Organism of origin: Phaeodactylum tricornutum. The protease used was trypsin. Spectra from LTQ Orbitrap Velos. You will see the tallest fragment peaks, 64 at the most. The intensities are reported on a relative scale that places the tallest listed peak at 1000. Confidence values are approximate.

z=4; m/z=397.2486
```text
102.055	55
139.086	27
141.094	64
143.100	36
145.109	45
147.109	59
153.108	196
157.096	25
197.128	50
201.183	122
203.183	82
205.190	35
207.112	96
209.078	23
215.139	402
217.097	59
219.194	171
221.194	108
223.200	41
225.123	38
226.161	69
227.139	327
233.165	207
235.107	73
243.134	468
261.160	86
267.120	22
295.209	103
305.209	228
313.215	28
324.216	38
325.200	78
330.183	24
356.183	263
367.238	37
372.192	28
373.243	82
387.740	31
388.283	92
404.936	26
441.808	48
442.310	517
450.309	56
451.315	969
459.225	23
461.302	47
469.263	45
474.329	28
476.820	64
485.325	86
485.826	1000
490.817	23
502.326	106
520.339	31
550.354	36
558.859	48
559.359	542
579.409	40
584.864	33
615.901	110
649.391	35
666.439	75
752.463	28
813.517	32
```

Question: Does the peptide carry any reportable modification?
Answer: Yes, this peptide has acetylation on the N-terminus, an iTRAQ 8-plex tag on K7 and an iTRAQ 8-plex tag on K8.

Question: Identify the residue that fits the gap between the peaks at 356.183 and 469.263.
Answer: Taking the difference yields 113.080, in agreement with leucine or isoleucine (L/I), residue mass 113.084.

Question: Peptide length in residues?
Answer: Peptide length = 8 residues.

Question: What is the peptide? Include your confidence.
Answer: [Acetyl]-ALELFSK[iTRAQ8plex]K[iTRAQ8plex]
ID confidence: very strong
Could also be: none found

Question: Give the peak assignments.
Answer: 102.055: imm E, 207.112: int. FS-CO, 215.139: int. LE-CO, 217.097: int. FS-H2O, 225.123: int. LE-H2O, 226.161: y1^2+, 227.139: b2, 233.165: int. LF-CO, 235.107: int. FS, 243.134: int. LE, 261.160: int. LF, 295.209: y2^3+, 305.209: whole tag, 324.216: y3^3+, 356.183: b3, 373.243: y4^3+, 442.310: y2^2+, 451.315: y1, 469.263: b4, 476.820: y3-H2O^2+, 485.826: y3^2+, 502.326: int. SK[iTRAQ8plex]-H2O, 520.339: int. SK[iTRAQ8plex], 550.354: y4-H2O^2+, 559.359: y4^2+, 615.901: y5^2+